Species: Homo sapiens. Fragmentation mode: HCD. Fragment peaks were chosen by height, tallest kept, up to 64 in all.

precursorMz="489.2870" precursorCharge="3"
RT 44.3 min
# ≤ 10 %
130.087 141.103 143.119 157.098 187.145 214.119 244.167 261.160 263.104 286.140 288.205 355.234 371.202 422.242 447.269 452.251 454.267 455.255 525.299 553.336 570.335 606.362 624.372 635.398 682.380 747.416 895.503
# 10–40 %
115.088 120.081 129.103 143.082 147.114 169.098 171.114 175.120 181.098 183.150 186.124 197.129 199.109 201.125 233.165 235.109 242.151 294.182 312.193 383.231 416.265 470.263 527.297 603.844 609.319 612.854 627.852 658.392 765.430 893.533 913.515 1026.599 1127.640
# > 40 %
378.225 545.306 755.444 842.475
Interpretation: AAVPTLASPLEQLR
P(correct): 99%
Competing matches: none close
Mods: none
Elemental formula: C65H112N18O20
Calculated monoisotopic mass: 1464.8300 Da
Error: +6.2 ppm
Bond coverage: 12 of 13
Protein match: Cyclin-D1-binding protein 1 (CCNDBP1, O95273)
Residues: 9-22
Protein's organism: Homo sapiens
Observed mass: 1464.839 Da
Identified fragments: {"755.444": "y6", "545.306": "y4", "378.225": "y6^2", "842.475": "y7", "913.515": "y8", "658.392": "y5", "1026.599": "y9", "171.114": "internal AV", "416.265": "y3", "294.182": "internal PTL-18", "175.120": "y1", "199.109": "internal PT", "197.129": "internal VP", "312.193": "internal PTL", "470.263": "internal PTLAS", "181.098": "internal PT-18", "143.082": "b2", "242.151": "b3", "383.231": "internal PTLA", "1127.640": "y10", "115.088": "a2", "612.854": "y11^2", "527.297": "y4-18", "603.844": "y11-18^2", "553.336": "b6", "143.119": "internal AV-28", "624.372": "b7", "895.503": "y8-18", "288.205": "y2", "606.362": "b7-18", "422.242": "b5-18"}